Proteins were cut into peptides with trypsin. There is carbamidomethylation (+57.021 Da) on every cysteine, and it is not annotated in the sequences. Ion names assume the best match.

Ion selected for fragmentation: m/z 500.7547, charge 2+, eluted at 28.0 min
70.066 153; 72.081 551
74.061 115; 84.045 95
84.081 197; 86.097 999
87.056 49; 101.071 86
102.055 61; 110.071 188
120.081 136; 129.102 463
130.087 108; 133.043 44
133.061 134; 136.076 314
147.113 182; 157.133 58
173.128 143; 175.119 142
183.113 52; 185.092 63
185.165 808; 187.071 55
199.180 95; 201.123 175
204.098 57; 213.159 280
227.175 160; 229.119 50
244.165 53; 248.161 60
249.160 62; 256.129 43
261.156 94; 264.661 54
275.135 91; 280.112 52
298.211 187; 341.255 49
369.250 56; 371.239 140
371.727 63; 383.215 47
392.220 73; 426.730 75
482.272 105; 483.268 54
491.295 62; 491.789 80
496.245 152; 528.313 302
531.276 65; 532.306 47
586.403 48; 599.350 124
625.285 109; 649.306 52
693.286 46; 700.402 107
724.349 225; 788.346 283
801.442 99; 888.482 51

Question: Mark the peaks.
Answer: 147.113 y1 +K, 248.161 y2 +T, 496.245 y4 +TM[Oxidation], 625.285 y5 +E, 788.346 y6 +Y, 213.159 b2 +VL, 129.102 y1-18, 130.087 y1-17, 724.349 y6-64, 185.165 a2, 72.081 Imm-V, 74.061 Imm-T, 84.045 Imm-E-18, 84.081 Imm-K-17, 86.097 Imm-L/I, 102.055 Imm-E, 136.076 Imm-Y

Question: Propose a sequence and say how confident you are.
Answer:
1. VLYETM[Oxidation]TK	near certain, 99%
Probable second peptide in the scan: LSTTAPAVNK (2+, m/z 501.28): 201.123 b2, 261.156 y2, 528.313 y5, 599.350 y6, 700.402 y7, 801.442 y8, 888.482 y9